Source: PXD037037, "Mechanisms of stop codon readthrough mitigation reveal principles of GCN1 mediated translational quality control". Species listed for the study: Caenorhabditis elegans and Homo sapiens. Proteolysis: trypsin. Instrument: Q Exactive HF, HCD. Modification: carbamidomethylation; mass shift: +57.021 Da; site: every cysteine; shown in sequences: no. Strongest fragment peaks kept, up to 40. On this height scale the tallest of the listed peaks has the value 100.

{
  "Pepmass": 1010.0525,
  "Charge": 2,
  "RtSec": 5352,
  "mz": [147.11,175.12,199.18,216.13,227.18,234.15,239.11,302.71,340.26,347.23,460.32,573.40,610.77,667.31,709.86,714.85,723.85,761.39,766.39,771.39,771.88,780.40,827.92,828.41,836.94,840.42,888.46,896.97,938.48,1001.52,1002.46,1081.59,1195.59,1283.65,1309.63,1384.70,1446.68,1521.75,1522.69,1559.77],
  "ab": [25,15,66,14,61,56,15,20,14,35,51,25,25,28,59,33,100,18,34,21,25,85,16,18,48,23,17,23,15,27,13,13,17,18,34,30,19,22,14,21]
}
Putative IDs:
1. LILGTHTSDEQNHLLISK - 0.99
Mods: none; Formula: C88H147N25O29; Calculated monoisotopic mass: 2018.0797 Da; Mass error: +5.3 ppm; Backbone bonds with an ion: 13 of 17; Source protein: Probable histone-binding protein lin-53 (lin-53, P90916); Taxon: Caenorhabditis elegans
Annotation: [(147.11, "y1 +K"), (234.15, "y2 +S"), (347.23, "y3 +I"), (460.32, "y4 +L"), (573.40, "y5 +L"), (1081.59, "y9"), (1283.65, "y11 +SD"), (1384.70, "y12 +T"), (1521.75, "y13 +H"), (761.39, "y13++"), (840.42, "y15++ +GT"), (896.97, "y16++ +L"), (227.18, "b2 +LI"), (340.26, "b3 +L"), (938.48, "b9"), (1195.59, "b11 +EQ"), (1309.63, "b12 +N"), (1446.68, "b13 +H"), (723.85, "b13++"), (1559.77, "b14 +L"), (780.40, "b14++"), (836.94, "b15++ +L"), (216.13, "y2-H2O"), (888.46, "y16-NH3++"), (714.85, "b13-H2O++"), (771.39, "b14-H2O++"), (771.88, "b14-NH3++"), (827.92, "b15-H2O++"), (199.18, "a2"), (1001.52, "p-NH3++"), (239.11, "int. TH")]